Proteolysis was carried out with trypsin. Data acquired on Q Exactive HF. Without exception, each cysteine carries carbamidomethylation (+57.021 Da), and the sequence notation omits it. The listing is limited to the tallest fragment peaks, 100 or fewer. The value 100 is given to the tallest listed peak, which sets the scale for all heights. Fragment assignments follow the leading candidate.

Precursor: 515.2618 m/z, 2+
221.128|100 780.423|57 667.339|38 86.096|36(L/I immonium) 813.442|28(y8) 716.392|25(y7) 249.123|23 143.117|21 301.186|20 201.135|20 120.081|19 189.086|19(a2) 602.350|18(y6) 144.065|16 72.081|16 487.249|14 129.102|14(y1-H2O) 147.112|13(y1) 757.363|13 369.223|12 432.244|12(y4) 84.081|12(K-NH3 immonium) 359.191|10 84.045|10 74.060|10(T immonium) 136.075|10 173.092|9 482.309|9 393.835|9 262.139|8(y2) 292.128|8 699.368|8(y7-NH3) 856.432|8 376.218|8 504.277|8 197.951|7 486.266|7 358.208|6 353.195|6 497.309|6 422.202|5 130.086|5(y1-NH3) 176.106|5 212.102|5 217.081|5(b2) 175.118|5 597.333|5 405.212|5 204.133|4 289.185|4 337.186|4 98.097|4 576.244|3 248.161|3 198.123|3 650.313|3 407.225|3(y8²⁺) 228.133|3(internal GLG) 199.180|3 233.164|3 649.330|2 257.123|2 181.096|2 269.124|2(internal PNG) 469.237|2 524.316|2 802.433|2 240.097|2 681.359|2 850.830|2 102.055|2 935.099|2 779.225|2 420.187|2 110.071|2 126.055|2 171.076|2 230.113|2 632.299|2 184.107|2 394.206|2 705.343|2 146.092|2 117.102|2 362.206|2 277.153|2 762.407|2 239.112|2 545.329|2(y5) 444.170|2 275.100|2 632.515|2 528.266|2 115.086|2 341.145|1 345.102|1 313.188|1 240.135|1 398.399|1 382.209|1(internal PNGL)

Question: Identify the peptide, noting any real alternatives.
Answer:
- DTPNGLGIDK - very strong, 99%
Apparently also in the isolation window: TAVCDIPPR (2+, m/z 514.76): b2 (173.09) | y1 (175.12) | y3 (369.22) | y4 (482.31) | y5 (597.33) | y6 (757.36) | y7 (856.43)